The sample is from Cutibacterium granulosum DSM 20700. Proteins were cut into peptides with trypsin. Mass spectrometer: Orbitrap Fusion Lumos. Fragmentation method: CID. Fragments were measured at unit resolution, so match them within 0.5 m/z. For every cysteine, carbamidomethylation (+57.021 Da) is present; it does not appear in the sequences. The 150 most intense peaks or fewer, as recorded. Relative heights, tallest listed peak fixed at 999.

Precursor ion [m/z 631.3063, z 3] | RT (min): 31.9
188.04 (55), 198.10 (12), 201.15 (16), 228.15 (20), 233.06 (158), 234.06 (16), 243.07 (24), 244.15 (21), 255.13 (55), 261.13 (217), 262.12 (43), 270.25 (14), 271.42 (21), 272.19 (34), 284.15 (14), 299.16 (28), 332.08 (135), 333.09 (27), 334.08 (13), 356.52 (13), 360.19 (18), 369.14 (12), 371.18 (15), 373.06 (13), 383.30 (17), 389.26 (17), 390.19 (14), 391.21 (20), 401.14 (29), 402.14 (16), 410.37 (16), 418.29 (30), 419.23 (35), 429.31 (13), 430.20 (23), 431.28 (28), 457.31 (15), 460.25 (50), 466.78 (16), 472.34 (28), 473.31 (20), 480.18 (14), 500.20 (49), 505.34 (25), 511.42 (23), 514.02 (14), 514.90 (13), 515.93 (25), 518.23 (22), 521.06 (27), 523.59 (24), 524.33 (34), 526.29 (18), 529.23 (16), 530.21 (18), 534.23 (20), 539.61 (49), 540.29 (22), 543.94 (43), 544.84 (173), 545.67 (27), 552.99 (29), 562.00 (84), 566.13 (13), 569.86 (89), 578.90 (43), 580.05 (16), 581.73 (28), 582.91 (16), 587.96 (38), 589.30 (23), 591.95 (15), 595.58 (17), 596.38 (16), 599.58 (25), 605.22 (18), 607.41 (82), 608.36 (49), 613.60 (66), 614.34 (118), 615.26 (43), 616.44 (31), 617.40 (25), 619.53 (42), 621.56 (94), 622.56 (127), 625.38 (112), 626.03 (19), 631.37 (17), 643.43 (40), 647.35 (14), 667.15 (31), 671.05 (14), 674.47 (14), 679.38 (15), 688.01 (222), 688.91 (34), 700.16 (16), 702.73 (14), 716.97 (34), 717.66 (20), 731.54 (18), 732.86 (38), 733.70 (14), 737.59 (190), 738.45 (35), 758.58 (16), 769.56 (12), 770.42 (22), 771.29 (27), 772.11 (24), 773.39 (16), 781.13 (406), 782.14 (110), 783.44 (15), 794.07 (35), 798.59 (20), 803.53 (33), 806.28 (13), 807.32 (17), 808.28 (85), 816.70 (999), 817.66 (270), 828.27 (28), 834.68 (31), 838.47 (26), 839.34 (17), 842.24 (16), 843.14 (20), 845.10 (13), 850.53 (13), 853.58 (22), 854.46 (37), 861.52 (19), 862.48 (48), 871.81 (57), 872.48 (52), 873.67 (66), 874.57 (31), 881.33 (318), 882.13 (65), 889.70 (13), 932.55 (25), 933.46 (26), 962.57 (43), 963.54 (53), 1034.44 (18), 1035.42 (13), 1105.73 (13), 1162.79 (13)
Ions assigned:
233.06: a2
261.13: b2
332.08: b3
419.23: b4
460.25: y4
511.42: y8(2+)
518.23: b5
544.84: y14(3+)
562.00: y9(2+)
569.86: b10-H2O(2+)
607.41: y5
621.56: y10-H2O(2+)
625.38: prec-H2O(3+)
688.01: y11(2+)
737.59: y12(2+)
770.42: b7
781.13: y13(2+)
816.70: y14(2+)
881.33: y15(2+)
Suggested sequence: MEASVDHTREEFATIR
Est. probability: 0.99
Modified residues: none
Elemental formula: C79H126N24O28S
Monoisotopic mass: 1890.8894 Da
Precursor error: +4.0 ppm
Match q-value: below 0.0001
Taxon: Cutibacterium granulosum